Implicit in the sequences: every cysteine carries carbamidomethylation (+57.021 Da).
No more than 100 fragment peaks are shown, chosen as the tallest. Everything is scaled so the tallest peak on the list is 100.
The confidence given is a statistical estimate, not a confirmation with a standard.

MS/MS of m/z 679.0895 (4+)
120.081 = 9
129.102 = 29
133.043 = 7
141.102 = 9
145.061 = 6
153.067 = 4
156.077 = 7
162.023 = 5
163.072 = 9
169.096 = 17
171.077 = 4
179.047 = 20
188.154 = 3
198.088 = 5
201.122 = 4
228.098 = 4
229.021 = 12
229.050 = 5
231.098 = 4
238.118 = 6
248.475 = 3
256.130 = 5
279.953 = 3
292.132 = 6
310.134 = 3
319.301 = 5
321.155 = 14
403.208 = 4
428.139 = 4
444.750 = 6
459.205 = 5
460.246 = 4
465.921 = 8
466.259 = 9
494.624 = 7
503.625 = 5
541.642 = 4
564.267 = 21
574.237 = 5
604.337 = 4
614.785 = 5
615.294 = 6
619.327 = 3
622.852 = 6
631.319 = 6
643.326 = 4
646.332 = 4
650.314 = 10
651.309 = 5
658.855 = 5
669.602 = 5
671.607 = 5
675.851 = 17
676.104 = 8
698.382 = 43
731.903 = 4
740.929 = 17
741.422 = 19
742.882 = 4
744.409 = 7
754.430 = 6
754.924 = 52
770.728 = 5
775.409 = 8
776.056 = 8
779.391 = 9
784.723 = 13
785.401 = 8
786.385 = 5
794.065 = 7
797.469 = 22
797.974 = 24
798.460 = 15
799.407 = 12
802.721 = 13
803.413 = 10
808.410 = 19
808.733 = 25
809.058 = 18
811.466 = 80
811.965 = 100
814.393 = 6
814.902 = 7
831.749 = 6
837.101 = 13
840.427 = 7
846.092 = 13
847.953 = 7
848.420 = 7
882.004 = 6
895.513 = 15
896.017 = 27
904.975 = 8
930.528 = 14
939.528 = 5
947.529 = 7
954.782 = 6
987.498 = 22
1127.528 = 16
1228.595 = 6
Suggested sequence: KIQCTLQDVGSALATPCSSAREAHL (prob. 90%)
Elemental formula: C112H189N35O39S2 | Calculated monoisotopic mass: 2712.3323 Da | Error: -1.3 ppm | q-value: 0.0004 | Organism: Homo sapiens | Neutral mass: 2712.329 Da
Annotation: 987.498 [b(8)], 564.267 [y(10)(2+)], 1127.528 [y(10)], 650.314 [y(12)(2+)], 785.401 [b(15)-NH3(2+)], 133.043 [imm(C(cam))], 814.902 [y(16)(2+) isotope], 744.409 [b(6)], 631.319 [b(5)], 1228.595 [y(11)], 814.393 [y(16)(2+)], 614.785 [y(11)(2+)]

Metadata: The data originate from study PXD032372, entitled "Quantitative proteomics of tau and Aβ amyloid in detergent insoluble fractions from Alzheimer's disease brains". The sample comes from Homo sapiens. Sample details: material: frontal cortex; clinical group: Alzheimer's disease. The proteins were cleaved with Lys-N. Which instrument and fragmentation? Orbitrap Eclipse and HCD.